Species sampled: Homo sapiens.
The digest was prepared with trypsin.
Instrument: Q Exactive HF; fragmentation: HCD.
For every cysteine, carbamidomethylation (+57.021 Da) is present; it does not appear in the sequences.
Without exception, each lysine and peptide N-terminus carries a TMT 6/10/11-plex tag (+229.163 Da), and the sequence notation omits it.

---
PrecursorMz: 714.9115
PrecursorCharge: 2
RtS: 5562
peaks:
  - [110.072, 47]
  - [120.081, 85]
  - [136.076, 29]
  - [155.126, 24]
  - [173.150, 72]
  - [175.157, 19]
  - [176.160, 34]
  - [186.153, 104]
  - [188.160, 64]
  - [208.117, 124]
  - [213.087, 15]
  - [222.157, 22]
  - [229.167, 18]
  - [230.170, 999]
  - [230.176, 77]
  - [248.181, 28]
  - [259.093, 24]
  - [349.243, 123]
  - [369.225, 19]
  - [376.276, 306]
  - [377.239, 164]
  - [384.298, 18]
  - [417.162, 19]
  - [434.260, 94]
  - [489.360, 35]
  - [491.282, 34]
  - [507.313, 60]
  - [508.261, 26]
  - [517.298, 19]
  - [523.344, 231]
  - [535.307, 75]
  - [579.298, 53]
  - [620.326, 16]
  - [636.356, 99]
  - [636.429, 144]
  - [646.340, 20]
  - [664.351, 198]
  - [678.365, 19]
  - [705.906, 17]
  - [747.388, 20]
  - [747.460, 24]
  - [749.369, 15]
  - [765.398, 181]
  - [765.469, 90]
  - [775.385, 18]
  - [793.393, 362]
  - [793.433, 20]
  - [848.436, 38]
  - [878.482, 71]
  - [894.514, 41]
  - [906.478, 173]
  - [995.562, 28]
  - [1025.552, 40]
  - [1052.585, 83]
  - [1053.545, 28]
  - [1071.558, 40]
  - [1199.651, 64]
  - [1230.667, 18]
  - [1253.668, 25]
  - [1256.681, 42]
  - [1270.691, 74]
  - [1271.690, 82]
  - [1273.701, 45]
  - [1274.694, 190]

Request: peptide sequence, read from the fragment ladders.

With a charge of 2+, the precursor at m/z 714.9115 amounts to 1427.808 Da as a neutral molecule.

The y series is read from the C-terminus and starts from water plus a proton (19.018):
y1 376.276: +357.258 = K(+229.16)
y2 523.344: +147.068 = F
y3 636.429: +113.085 = L/I
y4 765.469: +129.040 = E
y5 894.514: +129.045 = E
y6 995.562: +101.048 = T
y7 1052.585: +57.023 = G
Between the last y ion and the whole peptide (MH+): 376.23 = F with the terminal +229.16

In the b series, reading runs from the N-terminus and begins at a proton (1.007):
b1 377.239: +376.232 = F with the terminal +229.16
b2 434.260: +57.021 = G
b3 535.307: +101.047 = T
b4 664.351: +129.044 = E
b5 793.393: +129.042 = E
b6 906.478: +113.085 = L/I
b7 1053.545: +147.067 = F
What is left from the last b ion to MH+ less water: 357.26 = K(+229.16)

FGTEELFK is the matched peptide, and its calculated mass is 1427.807 Da. The masses do not tell L from I, so that choice is not read from the ladders.

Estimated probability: 99%
Labelled peaks: F immonium at 120.081; whole tag at 230.170; internal-EE at 259.093; a1 at 349.243; y1 at 376.276; b1 at 377.239; internal-GTEE at 417.162; b2 at 434.260; a3 at 507.313; b3-H2O at 517.298; y2 at 523.344; b3 at 535.307; a4 at 636.356; y3 at 636.429; b4-H2O at 646.340; b4 at 664.351; prec-H2O(2+) at 705.906; y4-H2O at 747.460; a5 at 765.398; y4 at 765.469; b5-H2O at 775.385; b5 at 793.393; a6 at 878.482; y5 at 894.514; b6 at 906.478; y6 at 995.562; a7 at 1025.552; y7 at 1052.585; b7 at 1053.545